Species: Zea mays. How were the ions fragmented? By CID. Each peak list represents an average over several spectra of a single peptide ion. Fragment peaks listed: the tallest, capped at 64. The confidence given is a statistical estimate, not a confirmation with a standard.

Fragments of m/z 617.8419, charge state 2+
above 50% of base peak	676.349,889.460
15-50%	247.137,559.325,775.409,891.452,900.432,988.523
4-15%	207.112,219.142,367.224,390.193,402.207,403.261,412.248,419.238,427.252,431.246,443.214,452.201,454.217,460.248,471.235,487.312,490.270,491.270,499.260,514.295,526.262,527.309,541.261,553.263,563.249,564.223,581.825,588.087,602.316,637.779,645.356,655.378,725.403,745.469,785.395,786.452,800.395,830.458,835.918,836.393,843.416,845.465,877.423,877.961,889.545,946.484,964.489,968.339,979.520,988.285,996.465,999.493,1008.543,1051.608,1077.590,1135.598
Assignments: 419.24 = y3 +IMR | 490.27 = y4 +A | 676.35 = y5 +W | 775.41 = y6 +V | 889.46 = y7 +N | 988.52 = y8 +V | 1135.60 = y9 +F | 247.14 = b2 +VF | 460.25 = b4 +VN | 559.33 = b5 +V | 402.21 = y3-NH3 | 443.21 = b4-NH3 | 219.14 = a2 | 471.24 = internal NVWA | 499.26 = internal VNVW
First choice: VFVNVWAIMR, firm, 99%
Modifications: none
Chemical formula: C59H91N15O12S
Calculated mass: 1233.6692 Da
Backbone bonds with an ion: 7 of 9